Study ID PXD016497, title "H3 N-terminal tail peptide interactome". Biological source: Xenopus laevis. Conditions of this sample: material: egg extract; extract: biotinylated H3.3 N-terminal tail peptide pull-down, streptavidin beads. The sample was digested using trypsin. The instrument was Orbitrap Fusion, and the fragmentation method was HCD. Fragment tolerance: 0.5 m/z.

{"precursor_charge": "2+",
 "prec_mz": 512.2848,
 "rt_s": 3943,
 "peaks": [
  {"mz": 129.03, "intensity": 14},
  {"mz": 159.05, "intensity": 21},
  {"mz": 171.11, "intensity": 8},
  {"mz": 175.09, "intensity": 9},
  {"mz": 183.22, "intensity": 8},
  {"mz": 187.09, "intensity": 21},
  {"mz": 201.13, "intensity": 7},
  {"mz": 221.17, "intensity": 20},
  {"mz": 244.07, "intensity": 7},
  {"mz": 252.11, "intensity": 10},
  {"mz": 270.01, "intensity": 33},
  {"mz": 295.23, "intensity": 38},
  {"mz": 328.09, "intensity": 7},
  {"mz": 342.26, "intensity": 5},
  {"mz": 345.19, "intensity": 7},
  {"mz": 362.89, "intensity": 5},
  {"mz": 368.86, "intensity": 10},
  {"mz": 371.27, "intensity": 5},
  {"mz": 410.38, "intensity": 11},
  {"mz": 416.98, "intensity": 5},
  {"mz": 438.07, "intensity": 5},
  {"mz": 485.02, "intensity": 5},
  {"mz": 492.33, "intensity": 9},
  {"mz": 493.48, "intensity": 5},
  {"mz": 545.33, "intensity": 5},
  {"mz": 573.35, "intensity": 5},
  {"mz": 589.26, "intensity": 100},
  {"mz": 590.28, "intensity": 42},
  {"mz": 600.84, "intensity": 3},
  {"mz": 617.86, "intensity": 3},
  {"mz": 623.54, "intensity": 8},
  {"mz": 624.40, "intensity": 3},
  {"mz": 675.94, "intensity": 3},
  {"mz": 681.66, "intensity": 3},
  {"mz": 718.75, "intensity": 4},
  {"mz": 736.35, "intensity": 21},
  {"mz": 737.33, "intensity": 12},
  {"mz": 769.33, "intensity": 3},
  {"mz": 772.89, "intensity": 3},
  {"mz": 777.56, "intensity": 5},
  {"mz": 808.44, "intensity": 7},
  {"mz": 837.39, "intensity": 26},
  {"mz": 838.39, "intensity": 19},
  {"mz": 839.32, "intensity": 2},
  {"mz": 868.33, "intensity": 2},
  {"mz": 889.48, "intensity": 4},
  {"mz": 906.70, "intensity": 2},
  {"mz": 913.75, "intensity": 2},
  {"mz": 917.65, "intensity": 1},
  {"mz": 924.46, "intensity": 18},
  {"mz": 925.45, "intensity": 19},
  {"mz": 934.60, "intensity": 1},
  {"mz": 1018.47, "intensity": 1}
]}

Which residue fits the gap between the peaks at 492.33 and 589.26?
The spacing of 96.93 matches proline (P), whose residue mass is 97.05.

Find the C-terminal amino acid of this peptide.
Arginine, i.e. R.

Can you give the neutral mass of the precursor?
Evaluating 2 × (m/z − 1.00728) gives 1022.555 Da.

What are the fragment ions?
  175.09 y1 +R
  345.19 y3 +LG
  492.33 y4 +F
  589.26 y5 +P
  295.23 y5++
  736.35 y6 +F
  368.86 y6++
  837.39 y7 +T
  924.46 y8 +S
  187.09 b2 +VS
  328.09 y3-NH3
  410.38 y7-H2O++
  270.01 b3-H2O
  159.05 a2
  590.28 y5 isotope
  737.33 y6 isotope

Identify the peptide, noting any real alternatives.
VSTFPFLGR
Posterior probability: 0.99
Runners-up: none close

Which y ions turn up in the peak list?
y1, y3, y4, y5, y6, y7 and y8.

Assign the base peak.
Identity of m/z 589.26: y5 - the last 5 residues (PFLGR), charge 1+.

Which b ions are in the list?
b2.

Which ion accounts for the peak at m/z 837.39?
That peak, m/z 837.39, is y7: the last 7 residues (TFPFLGR), charge 1+.